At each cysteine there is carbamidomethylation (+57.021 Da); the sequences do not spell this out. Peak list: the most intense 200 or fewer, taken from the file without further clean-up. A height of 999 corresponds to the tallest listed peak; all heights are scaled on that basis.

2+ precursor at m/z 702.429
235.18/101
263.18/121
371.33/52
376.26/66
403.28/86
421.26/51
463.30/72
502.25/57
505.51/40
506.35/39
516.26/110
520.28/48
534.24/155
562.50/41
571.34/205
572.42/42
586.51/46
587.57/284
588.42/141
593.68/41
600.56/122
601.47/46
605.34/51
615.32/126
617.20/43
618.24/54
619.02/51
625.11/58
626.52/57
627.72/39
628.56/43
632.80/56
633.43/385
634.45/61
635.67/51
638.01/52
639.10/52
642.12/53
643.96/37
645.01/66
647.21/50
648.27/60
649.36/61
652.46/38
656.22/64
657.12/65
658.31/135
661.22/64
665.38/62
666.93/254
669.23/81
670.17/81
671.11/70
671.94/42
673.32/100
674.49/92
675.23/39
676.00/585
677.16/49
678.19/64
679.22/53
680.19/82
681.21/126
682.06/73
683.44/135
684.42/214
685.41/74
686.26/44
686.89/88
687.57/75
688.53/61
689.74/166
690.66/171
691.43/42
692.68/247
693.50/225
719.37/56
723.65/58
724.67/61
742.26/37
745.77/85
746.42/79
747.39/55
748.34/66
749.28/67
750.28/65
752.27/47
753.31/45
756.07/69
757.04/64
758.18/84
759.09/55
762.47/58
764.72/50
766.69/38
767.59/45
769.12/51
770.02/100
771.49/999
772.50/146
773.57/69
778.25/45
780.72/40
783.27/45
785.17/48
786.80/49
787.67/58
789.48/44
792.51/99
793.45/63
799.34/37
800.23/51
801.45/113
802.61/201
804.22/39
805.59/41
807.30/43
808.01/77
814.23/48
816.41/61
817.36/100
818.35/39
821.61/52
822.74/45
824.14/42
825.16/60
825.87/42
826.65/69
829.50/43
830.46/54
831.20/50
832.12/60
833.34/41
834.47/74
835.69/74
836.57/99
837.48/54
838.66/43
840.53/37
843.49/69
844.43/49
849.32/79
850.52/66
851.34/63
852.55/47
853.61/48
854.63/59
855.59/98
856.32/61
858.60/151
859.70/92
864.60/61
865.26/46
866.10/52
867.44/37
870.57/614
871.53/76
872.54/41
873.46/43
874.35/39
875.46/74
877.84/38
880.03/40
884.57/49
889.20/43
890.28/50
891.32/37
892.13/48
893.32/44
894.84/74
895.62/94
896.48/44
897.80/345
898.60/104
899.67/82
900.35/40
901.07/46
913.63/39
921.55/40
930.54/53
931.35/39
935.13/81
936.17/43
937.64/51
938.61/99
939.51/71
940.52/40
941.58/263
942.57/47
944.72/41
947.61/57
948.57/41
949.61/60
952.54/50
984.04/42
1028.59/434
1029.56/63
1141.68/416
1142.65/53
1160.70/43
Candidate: YVISAVPITILSK
P(correct): 0.99
Modifications: none | Elemental formula: C67H114N14O18 | Explained intensity: 26% | Bond coverage: 6 of 12
Interpreted peaks: 771.49: y7; 870.57: y8; 941.58: y9; 1028.59: y10; 1141.68: y11; 571.34: y11(2+); 263.18: b2; 376.26: b3; 463.30: b4; 534.24: b5; 633.43: b6; 843.49: b8; 516.26: b5-18; 615.32: b6-18; 235.18: a2; 634.45: b6+i; 772.50: y7+i; 871.53: y8+i; 942.57: y9+i; 1029.56: y10+i; 1142.65: y11+i

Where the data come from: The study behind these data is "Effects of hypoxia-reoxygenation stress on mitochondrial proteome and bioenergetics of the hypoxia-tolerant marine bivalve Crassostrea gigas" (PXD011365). Species: Magallana gigas. Experimental condition: material: gill mitochondria; extract: phosphoprotein-enriched mitochondrial proteins. Protein cleavage by trypsin. Fragment m/z values are accurate only to about 0.5.